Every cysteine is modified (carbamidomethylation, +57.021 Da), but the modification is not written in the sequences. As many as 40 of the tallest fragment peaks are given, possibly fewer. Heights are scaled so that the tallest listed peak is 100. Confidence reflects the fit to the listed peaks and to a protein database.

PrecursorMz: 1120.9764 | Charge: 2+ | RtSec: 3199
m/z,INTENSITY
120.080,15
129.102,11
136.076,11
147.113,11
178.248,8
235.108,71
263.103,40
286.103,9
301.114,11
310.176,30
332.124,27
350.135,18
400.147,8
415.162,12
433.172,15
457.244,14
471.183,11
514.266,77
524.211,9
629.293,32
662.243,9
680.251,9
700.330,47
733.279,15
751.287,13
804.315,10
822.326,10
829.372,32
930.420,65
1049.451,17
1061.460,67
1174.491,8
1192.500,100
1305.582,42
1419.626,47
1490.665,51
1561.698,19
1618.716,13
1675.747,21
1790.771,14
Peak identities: 120.08 (Imm-F), 129.10 (y1-H2O), 136.08 (Imm-Y), 147.11 (y1), 235.11 (a2), 263.10 (b2), 301.11 (internal DGGA), 310.18 (y2), 332.12 (b3-H2O), 350.14 (b3), 433.17 (b4-H2O), 457.24 (y3), 514.27 (y4), 629.29 (y5), 662.24 (b7-H2O), 680.25 (b7), 700.33 (y6), 733.28 (b8-H2O), 751.29 (b8), 804.32 (b9-H2O), 822.33 (b9), 829.37 (y7), 930.42 (y8), 1049.45 (b11), 1061.46 (y9), 1174.49 (y10-H2O), 1192.50 (y10), 1305.58 (y11), 1419.63 (y12), 1490.67 (y13), 1561.70 (y14), 1618.72 (y15), 1675.75 (y16), 1790.77 (y17)
Proposed peptide: DFSTDGGAANIMMTEAN(+0.98)GFYK, probability 99%
Modified residues: deamidation on N17
Elemental formula: C96H141N23O35S2
Monoisotopic mass: 2239.9402 Da
Precursor error: -0.9 ppm
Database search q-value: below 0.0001
Precursor neutral mass: 2239.938 Da
Order taken from the database: D1-F2

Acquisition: Organism of origin: Prevotella intermedia ATCC 25611 = DSM 20706. Experimental condition: strain: ATCC 25611. Proteolysis was carried out with trypsin. The mass spectrometer used for acquisition was Orbitrap Fusion Lumos.